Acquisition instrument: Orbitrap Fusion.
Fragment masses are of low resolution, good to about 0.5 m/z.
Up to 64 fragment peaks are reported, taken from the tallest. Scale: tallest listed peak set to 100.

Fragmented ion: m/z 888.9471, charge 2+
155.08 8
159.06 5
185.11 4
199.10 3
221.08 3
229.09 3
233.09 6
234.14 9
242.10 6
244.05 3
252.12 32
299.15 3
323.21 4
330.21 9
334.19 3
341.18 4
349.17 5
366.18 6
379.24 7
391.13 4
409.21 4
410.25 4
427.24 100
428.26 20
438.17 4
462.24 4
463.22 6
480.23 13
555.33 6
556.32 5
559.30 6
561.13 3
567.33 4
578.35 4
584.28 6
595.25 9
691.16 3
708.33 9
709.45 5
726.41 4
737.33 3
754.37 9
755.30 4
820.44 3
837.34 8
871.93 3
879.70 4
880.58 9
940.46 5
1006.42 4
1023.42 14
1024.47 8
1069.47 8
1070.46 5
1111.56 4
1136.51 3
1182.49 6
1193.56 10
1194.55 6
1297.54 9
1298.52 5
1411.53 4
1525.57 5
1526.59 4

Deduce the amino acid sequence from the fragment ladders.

In neutral form, the 2+ precursor at m/z 888.9471 has a mass of 1775.880 Da.

y series | from C-terminus | start H2O + H+ (19.018):
y(n) 155.08: +136.06 = a gap, not read here
y(n) 252.12: +97.04 = P
y(n) 366.18: +114.06 = N
y(n) 480.23: +114.05 = N
y(n) 595.25: +115.02 = D
y(n) 708.33: +113.08 = L/I
y(n) 837.34: +129.01 = E
y(n) 1023.42: +186.08 = W
y(n) 1136.51: +113.09 = L/I
y(n) 1193.56: +57.05 = G
From the final y ion to the whole peptide (MH+): 583.33 = a gap, not read here

b series read N-terminus first; origin at a proton (1.007):
b(n) 341.18: +340.17 = a gap, not read here
b(n) 584.28: +243.10 = maybe D + K/Q, or E + N, or G + W, or R + S; order not shown
b(n) 754.37: +170.09 = maybe A + V, or G + L/I; order not shown
b(n) 940.46: +186.09 = W
b(n) 1069.47: +129.01 = E
b(n) 1182.49: +113.02 = L/I
b(n) 1297.54: +115.05 = D
b(n) 1411.53: +113.99 = N
b(n) 1525.57: +114.04 = N
Last b -> MH+ - H2O (whole peptide): 233.31 = a gap, not read here

These singly charged ions give only part of the sequence: [340.17 Da][243.10 Da]GLWELDNNP[136.06 Da]. Any L could be I.

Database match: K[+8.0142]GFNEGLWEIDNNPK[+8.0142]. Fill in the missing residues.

340.17 = K[+8.0142]GF (calculated 340.199)
243.10 = NE (calculated 243.086)
136.06 = K[+8.0142] (calculated 136.109)
Its calculated mass is 1775.881 Da, and the precursor gives 1775.880.

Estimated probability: 99%
Fragment matches: 155.08 (y1), 159.06 (imm W), 234.14 (y2-18), 252.12 (y2), 323.21 (b3-18), 341.18 (b3), 349.17 (y3-17), 366.18 (y3), 427.24 (a4), 438.17 (b4-17), 462.24 (y4-18), 463.22 (y4-17), 480.23 (y4), 567.33 (b5-17), 584.28 (b5), 595.25 (y5), 708.33 (y6), 709.45 (y6 isotope), 726.41 (a7), 737.33 (b7-17), 754.37 (b7), 755.30 (b7 isotope), 820.44 (y7-17), 837.34 (y7), 940.46 (b8), 1006.42 (y8-17), 1023.42 (y8), 1024.47 (y8 isotope), 1069.47 (b9), 1070.46 (b9 isotope), 1136.51 (y9), 1182.49 (b10), 1193.56 (y10), 1194.55 (y10 isotope), 1297.54 (b11), 1298.52 (b11 isotope), 1411.53 (b12), 1525.57 (b13), 1526.59 (b13 isotope)